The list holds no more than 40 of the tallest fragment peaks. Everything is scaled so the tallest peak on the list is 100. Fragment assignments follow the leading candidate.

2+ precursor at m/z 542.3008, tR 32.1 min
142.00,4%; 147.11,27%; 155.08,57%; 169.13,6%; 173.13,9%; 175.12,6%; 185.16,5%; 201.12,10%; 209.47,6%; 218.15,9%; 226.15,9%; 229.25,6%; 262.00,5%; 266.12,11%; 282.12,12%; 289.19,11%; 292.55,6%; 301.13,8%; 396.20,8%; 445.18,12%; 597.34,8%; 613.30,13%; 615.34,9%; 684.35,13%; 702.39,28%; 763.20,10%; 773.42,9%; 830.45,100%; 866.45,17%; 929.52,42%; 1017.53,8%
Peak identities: y1 147.11, b2 155.08, y2-NH3 201.12, y2 218.15, a3 226.15, GAH internal 266.12, y3 289.19, HY internal 301.13, y6 702.39, y7 773.42, y8 830.45, b9 866.45, y9 929.52
Likeliest peptide: GPVGAHYLAAK (confidence 0.99)
Modifications: none; Molecular formula: C50H78N14O13; Monoisotopic mass: 1082.5873 Da; Bond coverage: 7 of 10; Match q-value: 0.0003; Neutral mass: 1082.587 Da

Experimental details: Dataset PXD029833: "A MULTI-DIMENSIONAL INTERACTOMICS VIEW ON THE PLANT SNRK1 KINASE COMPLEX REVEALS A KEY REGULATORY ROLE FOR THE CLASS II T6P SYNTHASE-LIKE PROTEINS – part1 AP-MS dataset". Species sampled: Arabidopsis thaliana. Enzyme used for proteolysis: trypsin.